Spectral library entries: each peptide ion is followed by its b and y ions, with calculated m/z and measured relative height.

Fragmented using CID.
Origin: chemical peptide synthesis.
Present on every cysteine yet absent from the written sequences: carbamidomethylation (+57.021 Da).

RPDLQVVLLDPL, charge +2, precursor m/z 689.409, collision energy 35
229.15; 37 "y2"
344.18; 25 "y3"
369.19; 3 "b3"
404.74; 3 "b7²⁺"
457.27; 4 "y4"
461.28; 7 "b8²⁺"
482.27; 3 "b4"
517.82; 14 "b9²⁺"
570.35; 18 "y5"
575.33; 16 "b10²⁺"
610.33; 3 "b5"
623.86; 16 "b11²⁺"
669.42; 8 "y6"
709.40; 13 "b6"
768.49; 2 "y7"
808.47; 38 "b7"
896.55; 1 "y8"
921.55; 23 "b8"
1034.64; 61 "b9"
1149.66; 100 "b10"

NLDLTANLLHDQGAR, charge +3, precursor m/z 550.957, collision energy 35
228.13; 8 "b2"
342.16; 2 "y6²⁺"
343.16; 3 "b3"
398.71; 1 "y7²⁺"
431.24; 1 "y4"
456.25; 3 "b4"
512.27; 2 "y9²⁺"
598.31; 18 "y11²⁺"
654.85; 19 "y12²⁺"
683.32; 2 "y6"
703.36; 3 "b13²⁺"
712.37; 100 "y13²⁺"
768.91; 2 "y14²⁺"

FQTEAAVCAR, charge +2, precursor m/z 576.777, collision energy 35
175.12; 2 "y1"
246.16; 3 "y2"
276.13; 70 "b2"
377.18; 7 "b3"
388.69; 6 "y7²⁺"
406.19; 28 "y3"
503.24; 3 "y9²⁺"
505.26; 21 "y4"
506.22; 11 "b4"
647.33; 23 "y6"
648.30; 13 "b6"
747.37; 11 "b7"
776.37; 19 "y7"
877.42; 100 "y8"
907.40; 2 "b8"
978.43; 3 "b9"

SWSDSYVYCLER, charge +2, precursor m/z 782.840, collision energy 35
274.12; 14 "b2"
304.16; 6 "y2"
361.15; 3 "b3"
417.25; 9 "y3"
476.18; 5 "b4"
545.26; 6 "y8²⁺"
563.21; 7 "b5"
577.28; 43 "y4"
646.28; 4 "y10²⁺"
726.27; 12 "b6"
739.32; 5 "y11²⁺"
740.34; 100 "y5"
825.34; 22 "b7"
839.41; 58 "y6"
988.40; 13 "b8"
1002.47; 32 "y7"
1089.50; 20 "y8"
1148.44; 5 "b9"
1204.53; 15 "y9"
1261.52; 6 "b10"
1291.56; 62 "y10"
1390.56; 7 "b11"

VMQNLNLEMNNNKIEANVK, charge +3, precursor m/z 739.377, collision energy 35
231.12; 3 "b2"
359.17; 5 "b3"
401.25; 1 "y7²⁺"
431.26; 2 "y4"
458.27; 2 "y8²⁺"
473.22; 2 "b4"
515.29; 3 "y9²⁺"
560.30; 4 "y5"
572.31; 4 "y10²⁺"
586.30; 8 "b5"
637.83; 14 "y11²⁺"
673.39; 4 "y6"
700.34; 6 "b6"
702.35; 12 "y12²⁺"
758.89; 15 "y13²⁺"
813.43; 2 "b7"
815.91; 59 "y14²⁺"
828.91; 1 "b14²⁺"
872.46; 23 "y15²⁺"
929.48; 60 "y16²⁺"
942.47; 1 "b8"
985.97; 9 "b17²⁺"
993.51; 100 "y17²⁺"
1035.51; 1 "b18²⁺"
1059.03; 9 "y18²⁺"

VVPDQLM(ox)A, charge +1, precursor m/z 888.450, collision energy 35
478.23; 1 "y4"
652.37; 7 "b6"
690.31; 100 "y6"
799.40; 7 "b7"

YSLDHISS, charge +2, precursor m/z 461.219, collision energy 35
193.08; 14 "y2"
251.10; 42 "b2"
306.17; 3 "y3"
336.17; 6 "y6²⁺"
364.19; 2 "b3"
365.18; 3 "b6²⁺"
379.69; 3 "y7²⁺"
408.70; 35 "b7²⁺"
443.22; 100 "y4"
479.21; 10 "b4"
558.25; 23 "y5"
616.27; 8 "b5"
671.34; 91 "y6"
729.36; 37 "b6"
758.37; 29 "y7"
816.39; 30 "b7"

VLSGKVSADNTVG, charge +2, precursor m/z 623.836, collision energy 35
213.16; 9 "b2"
276.16; 2 "y3"
300.19; 5 "b3"
371.73; 5 "b8²⁺"
390.20; 5 "y4"
485.31; 28 "b5"
486.26; 12 "b10²⁺"
505.23; 9 "y5"
517.76; 19 "y11²⁺"
536.79; 81 "b11²⁺"
574.30; 7 "y12²⁺"
576.26; 12 "y6"
584.38; 30 "b6"
586.32; 100 "b12²⁺"
663.29; 14 "y7"
671.41; 23 "b7"
742.45; 16 "b8"
762.36; 7 "y8"
857.47; 14 "b9"
947.48; 7 "y10"
971.52; 9 "b10"
1034.51; 35 "y11"
1072.56; 33 "b11"

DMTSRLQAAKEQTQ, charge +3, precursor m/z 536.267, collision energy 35
247.07; 8 "b2"
248.12; 3 "y2"
348.12; 3 "b3"
352.68; 2 "y6²⁺"
388.20; 2 "y7²⁺"
416.70; 7 "b7²⁺"
452.23; 8 "y8²⁺"
487.74; 7 "b9²⁺"
508.77; 3 "y9²⁺"
586.82; 3 "y10²⁺"
591.26; 2 "b5"
616.31; 2 "b11²⁺"
630.34; 15 "y11²⁺"
633.32; 4 "y5"
680.86; 100 "y12²⁺"
704.34; 7 "b6"
730.86; 22 "b13²⁺"
775.39; 8 "y7"
832.40; 1 "b7"
974.47; 1 "b9"